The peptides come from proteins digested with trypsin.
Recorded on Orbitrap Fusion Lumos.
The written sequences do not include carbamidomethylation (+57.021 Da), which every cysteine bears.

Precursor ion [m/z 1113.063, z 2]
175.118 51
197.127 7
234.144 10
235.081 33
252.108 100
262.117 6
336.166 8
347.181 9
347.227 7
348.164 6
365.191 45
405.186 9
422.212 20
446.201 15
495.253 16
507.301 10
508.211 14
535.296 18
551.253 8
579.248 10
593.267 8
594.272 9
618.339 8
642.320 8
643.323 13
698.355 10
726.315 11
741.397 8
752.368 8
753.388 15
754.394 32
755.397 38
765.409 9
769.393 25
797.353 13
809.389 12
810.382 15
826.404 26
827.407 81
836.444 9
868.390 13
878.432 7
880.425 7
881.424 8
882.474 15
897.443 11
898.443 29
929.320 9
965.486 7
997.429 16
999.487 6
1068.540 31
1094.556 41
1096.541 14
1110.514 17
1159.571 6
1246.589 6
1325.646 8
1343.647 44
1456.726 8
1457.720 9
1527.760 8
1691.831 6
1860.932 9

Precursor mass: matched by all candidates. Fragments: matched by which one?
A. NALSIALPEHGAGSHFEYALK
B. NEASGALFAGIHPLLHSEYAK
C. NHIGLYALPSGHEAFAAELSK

(C)

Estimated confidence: 99%
Assigned peaks: {"y2": 234.144, "b2-NH3": 235.081, "b2": 252.108, "b3-H2O": 347.181, "y3": 347.227, "b3-NH3": 348.164, "b3": 365.191, "b4-NH3": 405.186, "b4": 422.212, "a5": 507.301, "internal-PSGHE": 508.211, "b5": 535.296, "internal-PSGHEA": 579.248, "y6": 618.339, "b6": 698.355, "a7": 741.397, "b7-NH3": 752.368, "y7": 765.409, "b7": 769.393, "y8": 836.444, "b8": 882.474, "y9": 965.486, "y11": 1159.571, "y12": 1246.589, "y13-H2O": 1325.646, "y13": 1343.647, "y14": 1456.726, "y14 13C": 1457.720, "y15": 1527.760, "y18": 1860.932}